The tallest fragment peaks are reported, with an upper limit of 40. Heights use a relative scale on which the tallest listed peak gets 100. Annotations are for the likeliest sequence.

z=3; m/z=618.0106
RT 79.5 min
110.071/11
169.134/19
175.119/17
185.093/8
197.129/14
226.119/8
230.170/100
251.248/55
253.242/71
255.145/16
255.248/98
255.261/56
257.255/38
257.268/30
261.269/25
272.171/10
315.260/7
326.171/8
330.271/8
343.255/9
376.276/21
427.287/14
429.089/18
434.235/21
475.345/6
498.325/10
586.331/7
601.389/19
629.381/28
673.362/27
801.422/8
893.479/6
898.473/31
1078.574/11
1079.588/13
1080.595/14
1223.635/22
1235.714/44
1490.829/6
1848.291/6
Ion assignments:
| m/z | ion |
|---|---|
| 175.12 | y1 |
| 272.17 | y2 |
| 586.33 | y6 |
| 673.36 | y7 |
| 801.42 | y8 |
| 898.47 | y9 |
| 1223.64 | y12 |
| 185.09 | b2 |
| 629.38 | b4 |
| 255.15 | y2-NH3 |
| 601.39 | a4 |
| 230.17 | whole tag |
Candidate peptides:
* (+42.01)-AASK(+229.16)PVEPQSGSGLPR	confident, 99%
Molecular formula: C77[13C]4H135N22[15N]O26
Theoretical neutral mass: 1851.0053 Da
Error: +2.5 ppm
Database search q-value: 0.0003
Observed mass: 1851.010 Da
Residues the ladder does not order: A1-A2, S3-K4, P5-E7, G11-L14

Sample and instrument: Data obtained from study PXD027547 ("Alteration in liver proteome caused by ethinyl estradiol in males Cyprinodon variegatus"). Organism: Cyprinodon variegatus. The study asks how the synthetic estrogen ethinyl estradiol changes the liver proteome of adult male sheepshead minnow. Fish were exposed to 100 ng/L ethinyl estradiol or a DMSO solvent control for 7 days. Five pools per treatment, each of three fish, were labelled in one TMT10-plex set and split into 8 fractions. Sample conditions: run type: fraction series; material: liver; sex: male; TMT mix: 5 ethinyl estradiol 100 ng/L pools and 5 solvent control (DMSO) pools; time: 7 days exposure. Proteolytic enzyme: trypsin. Acquisition instrument: LTQ Orbitrap Elite.